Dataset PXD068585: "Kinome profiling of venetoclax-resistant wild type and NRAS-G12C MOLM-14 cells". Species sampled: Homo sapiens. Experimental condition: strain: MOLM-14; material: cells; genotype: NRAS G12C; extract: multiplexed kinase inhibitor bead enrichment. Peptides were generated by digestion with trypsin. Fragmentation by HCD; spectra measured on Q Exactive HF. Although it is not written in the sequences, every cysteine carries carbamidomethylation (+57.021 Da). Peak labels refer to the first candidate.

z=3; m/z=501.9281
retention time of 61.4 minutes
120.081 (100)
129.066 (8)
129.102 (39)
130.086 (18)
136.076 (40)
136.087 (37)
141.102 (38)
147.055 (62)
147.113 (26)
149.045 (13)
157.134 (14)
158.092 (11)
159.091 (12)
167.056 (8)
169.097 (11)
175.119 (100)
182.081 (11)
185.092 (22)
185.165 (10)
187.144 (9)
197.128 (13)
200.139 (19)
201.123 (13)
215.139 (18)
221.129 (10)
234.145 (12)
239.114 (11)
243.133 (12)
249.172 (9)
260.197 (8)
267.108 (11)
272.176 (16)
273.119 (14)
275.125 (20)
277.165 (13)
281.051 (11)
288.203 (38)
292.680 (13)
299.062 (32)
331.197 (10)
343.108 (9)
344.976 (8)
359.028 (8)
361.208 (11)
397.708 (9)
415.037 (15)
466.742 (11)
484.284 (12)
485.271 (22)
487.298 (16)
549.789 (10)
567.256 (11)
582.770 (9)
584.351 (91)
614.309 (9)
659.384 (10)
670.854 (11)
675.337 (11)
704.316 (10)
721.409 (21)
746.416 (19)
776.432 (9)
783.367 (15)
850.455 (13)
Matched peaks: 175.119: y1 +R | 487.298: y4 +NVV | 584.351: y5 +P | 292.680: y5++ | 721.409: y6 +H | 361.208: y6++ | 850.455: y7 +E | 549.789: y9++ +TF | 614.309: y10++ +E | 670.854: y11++ +L | 277.165: b2 +(+26)-HL | 783.367: b6 | 158.092: y1-NH3 | 136.087: a1 | 249.172: a2 | 120.081: imm F
Ranked matches: {"(+26)-HLETFEHPNVVR": 0.60, "anything else": 0.40}
Precursor neutral mass: 1502.762 Da